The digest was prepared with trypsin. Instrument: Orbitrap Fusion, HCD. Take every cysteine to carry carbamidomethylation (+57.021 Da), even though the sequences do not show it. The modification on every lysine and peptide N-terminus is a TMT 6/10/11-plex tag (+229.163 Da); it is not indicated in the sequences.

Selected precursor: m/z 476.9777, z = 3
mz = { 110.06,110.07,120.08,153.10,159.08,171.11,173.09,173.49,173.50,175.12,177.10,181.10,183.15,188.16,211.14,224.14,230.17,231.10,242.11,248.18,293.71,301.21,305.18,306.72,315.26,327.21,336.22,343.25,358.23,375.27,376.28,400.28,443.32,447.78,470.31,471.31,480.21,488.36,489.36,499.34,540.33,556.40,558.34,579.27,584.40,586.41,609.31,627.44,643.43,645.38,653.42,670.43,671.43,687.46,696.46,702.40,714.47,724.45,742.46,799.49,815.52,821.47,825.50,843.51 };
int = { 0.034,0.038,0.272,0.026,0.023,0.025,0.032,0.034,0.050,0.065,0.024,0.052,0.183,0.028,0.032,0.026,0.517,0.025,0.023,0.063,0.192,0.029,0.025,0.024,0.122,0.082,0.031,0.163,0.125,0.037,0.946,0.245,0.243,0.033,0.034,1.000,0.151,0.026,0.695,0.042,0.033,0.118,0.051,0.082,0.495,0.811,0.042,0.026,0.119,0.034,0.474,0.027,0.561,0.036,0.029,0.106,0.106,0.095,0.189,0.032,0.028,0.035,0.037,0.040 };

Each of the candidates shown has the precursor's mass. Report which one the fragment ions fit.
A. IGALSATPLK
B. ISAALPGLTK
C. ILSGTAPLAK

IGALSATPLK (A). Series b and y, matched ions: 12 for A, 2 for B and 2 for C.

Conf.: 99%
Labelled peaks:
376.28: y1 +K
489.36: y2 +L
586.41: y3 +P
293.71: y3(2+)
687.46: y4 +T
343.25: b1 +I
400.28: b2 +G
471.31: b3 +A
584.40: b4 +L
671.43: b5 +S
742.46: b6 +A
843.51: b7 +T
670.43: y4-17
653.42: b5-18
724.45: b6-18
825.50: b7-18
315.26: a1
443.32: a3
556.40: a4
643.43: a5
714.47: a6
815.52: a7
159.08: int SA
173.09: int AT
183.15: int PL-28
211.14: int PL
230.17: cleaved tag